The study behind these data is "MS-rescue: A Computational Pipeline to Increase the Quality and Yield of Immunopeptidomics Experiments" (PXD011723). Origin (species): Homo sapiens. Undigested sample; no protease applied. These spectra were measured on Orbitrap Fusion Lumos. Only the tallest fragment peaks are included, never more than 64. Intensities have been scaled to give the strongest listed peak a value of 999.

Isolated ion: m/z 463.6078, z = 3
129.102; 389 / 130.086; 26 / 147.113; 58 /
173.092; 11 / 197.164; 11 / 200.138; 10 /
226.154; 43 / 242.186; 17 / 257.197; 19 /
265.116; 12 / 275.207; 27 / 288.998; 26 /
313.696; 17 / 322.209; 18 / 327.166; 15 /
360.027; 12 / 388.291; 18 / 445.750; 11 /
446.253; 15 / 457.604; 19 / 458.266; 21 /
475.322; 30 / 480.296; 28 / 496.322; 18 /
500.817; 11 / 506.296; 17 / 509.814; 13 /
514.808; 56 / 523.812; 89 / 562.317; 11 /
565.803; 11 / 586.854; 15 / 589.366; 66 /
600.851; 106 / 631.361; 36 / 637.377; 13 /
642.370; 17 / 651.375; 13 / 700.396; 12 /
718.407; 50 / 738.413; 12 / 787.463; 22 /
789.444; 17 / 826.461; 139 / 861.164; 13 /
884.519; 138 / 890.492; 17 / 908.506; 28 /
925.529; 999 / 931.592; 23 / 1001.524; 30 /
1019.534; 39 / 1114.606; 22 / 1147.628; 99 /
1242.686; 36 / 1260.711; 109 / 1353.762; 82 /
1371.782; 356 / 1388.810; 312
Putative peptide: KLKETAENSLKK, probability 99%
Modified residues: none
Chemical formula: C60H109N17O20
Backbone bonds with an ion: 11 of 11
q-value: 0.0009
Protein: Heat shock protein 105 kDa (HSPH1, Q92598)
Neutral mass: 1387.802 Da
Order not fixed by the main ion series: none
Fragment ions: y1-H2O at 129.10, y1-NH3 at 130.09, y1 at 147.11, b2 at 242.19, y2-H2O at 257.20, y2 at 275.21, y3 at 388.29, y8^2 at 445.75, p-H2O^3 at 457.60, y4 at 475.32, y10-NH3^2 at 565.80, y5 at 589.37, y6-H2O at 700.40, y6 at 718.41, y7 at 789.44, y8 at 890.49, b9 at 1001.52, y9 at 1019.53, b10 at 1114.61, y10 at 1147.63, y11 at 1260.71, p at 1388.81